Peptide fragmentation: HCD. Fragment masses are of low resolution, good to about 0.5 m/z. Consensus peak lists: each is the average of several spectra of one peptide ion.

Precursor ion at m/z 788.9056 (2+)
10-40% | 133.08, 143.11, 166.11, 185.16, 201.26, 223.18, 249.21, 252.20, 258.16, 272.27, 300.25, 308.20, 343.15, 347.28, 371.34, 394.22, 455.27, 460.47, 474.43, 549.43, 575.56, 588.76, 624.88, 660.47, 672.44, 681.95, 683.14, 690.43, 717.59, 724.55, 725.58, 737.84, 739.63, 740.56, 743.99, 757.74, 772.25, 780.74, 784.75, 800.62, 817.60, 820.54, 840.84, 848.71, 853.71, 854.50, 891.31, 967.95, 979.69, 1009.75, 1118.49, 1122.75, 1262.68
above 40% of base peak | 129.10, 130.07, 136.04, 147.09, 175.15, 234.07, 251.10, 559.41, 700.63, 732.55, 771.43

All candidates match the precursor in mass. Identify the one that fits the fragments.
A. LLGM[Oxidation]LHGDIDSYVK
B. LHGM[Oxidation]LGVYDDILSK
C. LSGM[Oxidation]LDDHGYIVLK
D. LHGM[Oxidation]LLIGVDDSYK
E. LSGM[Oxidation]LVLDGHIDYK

It's B: LHGM[Oxidation]LGVYDDILSK.

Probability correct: 99%
Fragment matches: 147.09 y1 | 234.07 y2 | 347.28 y3 | 460.47 y4 | 690.43 y6 | 853.71 y7 | 1122.75 y10 | 732.55 y13++ | 251.10 b2 | 308.20 b3 | 455.27 b4 | 559.41 b10++ | 129.10 y1-H2O | 223.18 a2 | 780.74 parent-NH3++ | 136.04 imm Y